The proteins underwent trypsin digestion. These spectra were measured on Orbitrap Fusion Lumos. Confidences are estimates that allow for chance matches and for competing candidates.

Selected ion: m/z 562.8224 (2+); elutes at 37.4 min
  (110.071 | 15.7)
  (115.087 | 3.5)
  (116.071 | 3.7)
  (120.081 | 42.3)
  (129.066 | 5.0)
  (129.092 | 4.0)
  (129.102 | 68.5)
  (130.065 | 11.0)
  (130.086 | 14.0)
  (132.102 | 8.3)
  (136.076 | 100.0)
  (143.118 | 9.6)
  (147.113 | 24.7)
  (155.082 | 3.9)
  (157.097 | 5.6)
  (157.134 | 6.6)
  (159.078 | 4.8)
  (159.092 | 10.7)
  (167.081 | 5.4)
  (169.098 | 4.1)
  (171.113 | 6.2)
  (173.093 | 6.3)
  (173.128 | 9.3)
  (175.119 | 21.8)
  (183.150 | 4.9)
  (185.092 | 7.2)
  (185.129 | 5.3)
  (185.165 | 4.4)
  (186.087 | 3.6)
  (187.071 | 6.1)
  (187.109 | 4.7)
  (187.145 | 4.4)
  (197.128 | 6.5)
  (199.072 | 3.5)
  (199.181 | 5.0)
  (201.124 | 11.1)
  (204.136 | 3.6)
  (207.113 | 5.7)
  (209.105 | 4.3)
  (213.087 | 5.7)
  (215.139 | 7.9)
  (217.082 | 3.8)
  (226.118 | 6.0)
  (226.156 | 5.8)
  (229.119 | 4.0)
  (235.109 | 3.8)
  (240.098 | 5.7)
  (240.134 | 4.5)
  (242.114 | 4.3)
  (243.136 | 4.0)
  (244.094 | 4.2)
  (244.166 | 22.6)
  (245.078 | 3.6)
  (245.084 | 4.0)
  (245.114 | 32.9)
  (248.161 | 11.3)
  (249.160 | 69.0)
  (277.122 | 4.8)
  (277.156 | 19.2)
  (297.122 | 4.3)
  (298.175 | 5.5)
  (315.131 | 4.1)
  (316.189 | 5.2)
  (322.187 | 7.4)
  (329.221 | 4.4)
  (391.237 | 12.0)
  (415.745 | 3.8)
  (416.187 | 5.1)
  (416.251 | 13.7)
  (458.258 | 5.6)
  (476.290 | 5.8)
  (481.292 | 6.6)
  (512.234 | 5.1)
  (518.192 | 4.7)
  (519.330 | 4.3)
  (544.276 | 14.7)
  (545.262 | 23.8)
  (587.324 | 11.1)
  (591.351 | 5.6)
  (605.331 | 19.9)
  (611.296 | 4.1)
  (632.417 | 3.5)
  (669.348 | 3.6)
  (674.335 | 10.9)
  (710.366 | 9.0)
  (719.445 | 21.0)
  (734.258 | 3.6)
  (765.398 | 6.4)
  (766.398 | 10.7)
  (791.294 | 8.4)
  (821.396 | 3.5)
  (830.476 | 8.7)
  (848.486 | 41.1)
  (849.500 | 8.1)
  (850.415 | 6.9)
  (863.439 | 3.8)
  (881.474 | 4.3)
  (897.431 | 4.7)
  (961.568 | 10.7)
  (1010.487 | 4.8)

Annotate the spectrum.
147.113 (y1), 244.166 (y2), 391.237 (y3), 519.330 (y4), 632.417 (y5), 719.445 (y6), 848.486 (y7), 961.568 (y8), 481.292 (y8²⁺), 277.156 (b2), 881.474 (b7), 129.102 (y1-H2O), 130.086 (y1-NH3), 226.156 (y2-H2O), 830.476 (y7-H2O), 415.745 (y7-H2O²⁺), 249.160 (a2), 329.221 (internal-SIK), 476.290 (internal-SIKF), 120.081 (Imm-F), 136.076 (Imm-Y)

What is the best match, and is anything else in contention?
YLESIKFPK
P(correct): 0.99
Runners-up: -

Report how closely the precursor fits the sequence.
The theoretical value, m/z 562.8211, yields a relative error of +2.2 ppm.

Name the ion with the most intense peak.
For m/z 136.076, the assignment is Imm-Y: the immonium ion of tyrosine.

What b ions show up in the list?
b2 and b7.